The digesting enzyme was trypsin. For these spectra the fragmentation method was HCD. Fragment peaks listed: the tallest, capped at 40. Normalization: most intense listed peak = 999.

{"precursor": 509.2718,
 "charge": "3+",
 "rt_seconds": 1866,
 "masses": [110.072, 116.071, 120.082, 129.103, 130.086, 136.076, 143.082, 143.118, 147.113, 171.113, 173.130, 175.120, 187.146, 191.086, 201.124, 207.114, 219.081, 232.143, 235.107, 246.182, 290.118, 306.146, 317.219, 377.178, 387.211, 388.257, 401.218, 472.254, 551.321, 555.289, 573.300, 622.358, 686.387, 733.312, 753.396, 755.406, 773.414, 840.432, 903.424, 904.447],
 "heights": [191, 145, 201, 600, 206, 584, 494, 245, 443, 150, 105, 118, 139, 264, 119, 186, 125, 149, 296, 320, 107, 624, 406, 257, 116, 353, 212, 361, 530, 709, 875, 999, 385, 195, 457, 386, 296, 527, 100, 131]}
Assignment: KGAGSATLSMAYAAVK
Match probability: 99%
Modifications: none
Elemental formula: C66H112N18O21S
Monoisotopic mass: 1524.7970 Da
Precursor error: -2.3 ppm
Share of listed intensity explained: 88%
Bonds covered: 11 of 15
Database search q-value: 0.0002
Measured neutral mass: 1524.794 Da
Residues the ladder does not order: K1-S5
Assigned peaks: y1+ = 147.113, y2+ = 246.182, y3+ = 317.219, y4+ = 388.257, y5+ = 551.321, y6+ = 622.358, y7+ = 753.396, y8+ = 840.432, b5+ = 401.218, b6+ = 472.254, b7+ = 573.300, b8+ = 686.387, b9+ = 773.414, b9++ = 387.211, y1-H2O+ = 129.103, y1-NH3+ = 130.086, b7-H2O+ = 555.289, b9-H2O+ = 755.406, int AA = 143.082, int AV-CO = 143.118, int AV = 171.113, int LS-CO = 173.130, int SM-CO = 191.086, int LS = 201.124, int AY-CO = 207.114, int SM = 219.081, int AY = 235.107, int SMA = 290.118, int AYA = 306.146, immonium Y = 136.076